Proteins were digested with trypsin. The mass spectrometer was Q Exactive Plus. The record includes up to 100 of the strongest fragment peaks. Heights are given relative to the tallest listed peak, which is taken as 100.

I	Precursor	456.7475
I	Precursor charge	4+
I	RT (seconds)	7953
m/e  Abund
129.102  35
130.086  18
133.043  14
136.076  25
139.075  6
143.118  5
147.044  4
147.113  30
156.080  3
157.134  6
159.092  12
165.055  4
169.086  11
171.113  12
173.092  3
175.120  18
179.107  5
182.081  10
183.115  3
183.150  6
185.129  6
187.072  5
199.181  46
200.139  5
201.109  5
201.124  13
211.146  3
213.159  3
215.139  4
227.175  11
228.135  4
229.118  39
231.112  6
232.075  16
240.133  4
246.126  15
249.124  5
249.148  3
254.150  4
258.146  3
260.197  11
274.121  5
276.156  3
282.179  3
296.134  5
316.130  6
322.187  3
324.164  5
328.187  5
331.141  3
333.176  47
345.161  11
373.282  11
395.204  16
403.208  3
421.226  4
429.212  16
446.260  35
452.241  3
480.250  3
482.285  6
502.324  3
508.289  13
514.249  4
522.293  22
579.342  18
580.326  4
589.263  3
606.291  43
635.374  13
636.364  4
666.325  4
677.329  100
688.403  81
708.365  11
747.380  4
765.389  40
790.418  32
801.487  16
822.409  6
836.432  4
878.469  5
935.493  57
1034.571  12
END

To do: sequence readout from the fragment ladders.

The precursor at m/z 456.7475 with charge 4+ has a neutral mass of 1822.961 Da.

y series from the C-terminal end, starting value H2O + H+ (19.018):
y1 147.113: +128.095 = K
y2 276.156: +129.043 = E
y3 333.176: +57.020 = G
y4 446.260: +113.084 = L/I
y5 606.291: +160.031 = C(+57.02)
y6 677.329: +71.038 = A
y7 790.418: +113.089 = L/I
Step from the final y ion to the whole peptide (MH+): 1033.55 = an unassigned stretch

Reading the b ions from the N-terminus, with a proton (1.007) as the start:
b 324.164: +323.157 = maybe H + W; order not shown
b 395.204: +71.040 = A
b 508.289: +113.085 = L/I
b 708.365: +200.076 = maybe A + E; order not shown
b 765.389: +57.024 = G
b 878.469: +113.080 = L/I
b 935.493: +57.024 = G
b 1034.571: +99.078 = V

Result: (323.157 Da)AL(200.076 Da)GLGVLAC[Carbamidomethyl]LGEK, incomplete where a mass is shown. L = Leu or Ile.

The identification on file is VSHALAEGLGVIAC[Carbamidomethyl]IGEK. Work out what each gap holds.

VSH accounts for the 323.157 gap (calc. 323.159).
AE accounts for the 200.076 gap (calc. 200.080).
The peptide's calculated mass is 1822.961 Da.

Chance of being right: 99%
Fragment annotation:
129.102 y1-H2O
130.086 y1-NH3
133.043 imm. C(cam)
143.118 internal GL-CO
147.113 y1
157.134 internal AL-CO
171.113 internal GL
185.129 internal AL
187.072 internal EG
213.159 internal VI
228.135 internal GLG
232.075 internal AC[Carbamidomethyl]
246.126 internal C[Carbamidomethyl]I-CO
258.146 y2-H2O
274.121 internal C[Carbamidomethyl]I
276.156 y2
296.134 internal SHA
322.187 internal HAL
324.164 b3
331.141 internal C[Carbamidomethyl]IG
333.176 y3
345.161 internal IAC[Carbamidomethyl]
395.204 b4
446.260 y4
452.241 parent-H2O⁴⁺
508.289 b5
589.263 y5-NH3
606.291 y5
677.329 y6
708.365 b7
747.380 b8-H2O
765.389 b8
790.418 y7
878.469 b9
935.493 b10
1034.571 b11